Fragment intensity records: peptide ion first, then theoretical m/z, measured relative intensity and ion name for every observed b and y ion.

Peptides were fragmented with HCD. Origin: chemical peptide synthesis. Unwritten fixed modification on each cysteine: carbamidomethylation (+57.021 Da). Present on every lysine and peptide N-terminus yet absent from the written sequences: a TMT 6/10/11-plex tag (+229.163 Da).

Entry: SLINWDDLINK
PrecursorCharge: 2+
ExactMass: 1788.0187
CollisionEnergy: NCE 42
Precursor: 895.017
moz: [317.202, 376.276, 430.286, 490.319, 543.370, 603.403, 657.413, 716.487, 831.514, 843.493, 946.541, 958.520, 1073.547, 1132.620, 1186.631, 1246.663, 1299.715]
y: [100, 34, 92, 40, 37, 14, 29, 14, 8, 4, 5, 8, 24, 3, 5, 3, 2]
annotation: ["b1", "y1", "b2", "y2", "b3", "y3", "b4", "y4", "y5", "b5", "y6", "b6", "b7", "y7", "b8", "y8", "b9"]

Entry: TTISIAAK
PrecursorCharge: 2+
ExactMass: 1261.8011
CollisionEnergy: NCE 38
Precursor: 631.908
moz: [331.218, 376.276, 432.266, 447.313, 518.350, 545.350, 631.434, 718.466, 745.466, 816.503, 831.550, 887.540, 932.598]
y: [69, 79, 78, 61, 100, 61, 58, 90, 57, 61, 33, 28, 31]
annotation: ["b1", "y1", "b2", "y2", "y3", "b3", "y4", "y5", "b5", "b6", "y6", "b7", "y7"]

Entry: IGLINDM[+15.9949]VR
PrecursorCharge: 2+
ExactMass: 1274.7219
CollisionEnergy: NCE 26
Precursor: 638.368
moz: [175.119, 274.187, 343.254, 400.276, 421.223, 513.360, 626.444, 650.293, 740.487, 763.377, 855.514, 876.461, 933.482, 1002.549, 1101.618]
y: [38, 7, 46, 13, 57, 25, 22, 6, 9, 9, 100, 3, 41, 14, 13]
annotation: ["y1", "y2", "b1", "b2", "y3", "b3", "b4", "y5", "b5", "y6", "b6", "y7", "y8", "b7", "b8"]

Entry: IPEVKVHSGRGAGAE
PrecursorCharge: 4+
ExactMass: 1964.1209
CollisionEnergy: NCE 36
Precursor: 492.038
moz: [148.060, 219.098, 343.254, 421.199, 421.273, 433.244, 466.267, 469.290, 513.342, 521.324, 540.331, 541.632, 562.876, 564.010, 569.350, 583.018, 606.697, 617.300, 649.362, 704.332, 811.944, 841.391, 940.460]
y: [26, 3, 39, 15, 5, 2, 6, 2, 100, 3, 3, 8, 58, 2, 42, 29, 21, 13, 8, 58, 5, 21, 5]
annotation: ["y1", "y2", "b1", "y9^2", "b7^3", "y11^3", "y12^3", "b9^3", "b5^2", "b10^3", "b11^3", "y14^3", "b6^2", "b12^3", "b3", "b13^3", "b14^3", "y7", "y11^2", "y8", "y14^2", "y9", "y10"]

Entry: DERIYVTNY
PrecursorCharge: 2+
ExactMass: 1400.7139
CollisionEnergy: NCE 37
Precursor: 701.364
moz: [182.081, 296.124, 345.197, 372.216, 397.172, 453.748, 474.240, 503.282, 553.806, 610.827, 630.341, 743.425, 906.488, 928.489, 1005.557, 1057.531, 1106.604, 1220.647]
y: [21, 19, 93, 23, 9, 70, 33, 30, 30, 40, 23, 7, 28, 19, 12, 100, 5, 5]
annotation: ["y1", "y2", "b1", "b4^2", "y3", "b5^2", "b2", "b6^2", "b7^2", "b8^2", "b3", "b4", "b5", "y7", "b6", "y8", "b7", "b8"]